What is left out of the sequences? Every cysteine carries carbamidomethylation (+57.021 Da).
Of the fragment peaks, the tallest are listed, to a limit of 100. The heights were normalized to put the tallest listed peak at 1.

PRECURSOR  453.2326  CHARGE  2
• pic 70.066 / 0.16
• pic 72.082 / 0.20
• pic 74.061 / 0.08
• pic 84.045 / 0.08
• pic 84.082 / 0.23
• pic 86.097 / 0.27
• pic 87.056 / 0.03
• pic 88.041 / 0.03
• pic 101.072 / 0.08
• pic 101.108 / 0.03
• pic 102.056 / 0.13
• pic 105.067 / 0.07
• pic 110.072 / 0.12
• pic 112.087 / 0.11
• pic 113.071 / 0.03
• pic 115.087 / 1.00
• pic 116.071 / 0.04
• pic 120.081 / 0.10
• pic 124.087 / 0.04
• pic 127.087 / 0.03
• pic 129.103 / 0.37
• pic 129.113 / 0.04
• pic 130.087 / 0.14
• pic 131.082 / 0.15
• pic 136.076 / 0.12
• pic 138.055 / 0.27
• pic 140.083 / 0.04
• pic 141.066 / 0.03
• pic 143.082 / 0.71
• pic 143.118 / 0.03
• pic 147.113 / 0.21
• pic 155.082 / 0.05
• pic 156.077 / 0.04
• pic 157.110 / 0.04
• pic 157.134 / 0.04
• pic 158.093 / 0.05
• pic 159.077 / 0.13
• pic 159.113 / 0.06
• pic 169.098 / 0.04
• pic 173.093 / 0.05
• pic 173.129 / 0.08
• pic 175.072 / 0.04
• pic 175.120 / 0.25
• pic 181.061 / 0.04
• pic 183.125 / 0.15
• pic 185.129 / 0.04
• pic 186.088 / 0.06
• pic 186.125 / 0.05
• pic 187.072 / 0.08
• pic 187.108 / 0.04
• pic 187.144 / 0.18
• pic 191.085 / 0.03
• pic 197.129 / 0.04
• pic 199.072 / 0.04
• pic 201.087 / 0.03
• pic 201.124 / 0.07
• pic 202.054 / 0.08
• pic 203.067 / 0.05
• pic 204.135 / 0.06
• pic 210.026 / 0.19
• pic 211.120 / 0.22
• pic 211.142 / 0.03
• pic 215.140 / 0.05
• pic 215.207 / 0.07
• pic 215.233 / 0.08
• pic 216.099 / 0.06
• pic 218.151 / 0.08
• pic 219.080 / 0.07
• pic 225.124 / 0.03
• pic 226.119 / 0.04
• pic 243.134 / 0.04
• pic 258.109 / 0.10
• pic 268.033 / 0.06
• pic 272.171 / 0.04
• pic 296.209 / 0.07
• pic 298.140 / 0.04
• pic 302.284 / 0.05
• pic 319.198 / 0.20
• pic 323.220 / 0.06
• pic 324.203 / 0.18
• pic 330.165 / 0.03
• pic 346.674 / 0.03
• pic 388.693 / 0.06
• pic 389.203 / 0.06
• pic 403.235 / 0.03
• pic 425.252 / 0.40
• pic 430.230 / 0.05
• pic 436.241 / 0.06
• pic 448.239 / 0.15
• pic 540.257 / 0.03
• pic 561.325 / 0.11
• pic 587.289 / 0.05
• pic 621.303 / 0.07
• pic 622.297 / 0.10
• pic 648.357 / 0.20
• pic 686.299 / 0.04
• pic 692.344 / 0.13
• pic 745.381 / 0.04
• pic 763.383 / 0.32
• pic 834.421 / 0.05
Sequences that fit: {"AADSLETAK": 0.99}
Bonds covered: 8 of 8 | Precursor neutral mass: 904.451 Da | Residues the ladder does not order: none
Annotation:
m/z 147.113: y1+
m/z 218.151: y2+
m/z 319.198: y3+
m/z 448.239: y4+
m/z 561.325: y5+
m/z 648.357: y6+
m/z 763.383: y7+
m/z 834.421: y8+
m/z 143.082: b2+
m/z 258.109: b3+
m/z 129.103: y1-H2O+
m/z 130.087: y1-NH3+
m/z 201.124: y2-NH3+
m/z 430.230: y4-H2O+
m/z 745.381: y7-H2O+
m/z 115.087: a2+
m/z 330.165: internal SLE
m/z 74.061: imm. T
m/z 84.045: imm. E-H2O
m/z 84.082: imm. K-NH3
m/z 86.097: imm. L/I
m/z 88.041: imm. D
m/z 101.108: imm. K
m/z 102.056: imm. E

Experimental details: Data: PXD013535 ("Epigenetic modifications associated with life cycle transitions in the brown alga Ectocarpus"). The origin of the sample is Ectocarpus siliculosus. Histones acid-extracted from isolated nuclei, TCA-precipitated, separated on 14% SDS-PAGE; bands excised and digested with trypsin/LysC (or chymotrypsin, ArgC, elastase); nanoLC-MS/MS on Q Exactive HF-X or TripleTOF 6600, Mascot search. Recorded for this sample: strain: Ec32; material: histones from isolated nuclei; extract: acid-extracted histones, SDS-PAGE gel band, protease digest. Proteins were cut into peptides with trypsin. The measurements used Q Exactive HF-X as the mass spectrometer and HCD for fragmentation.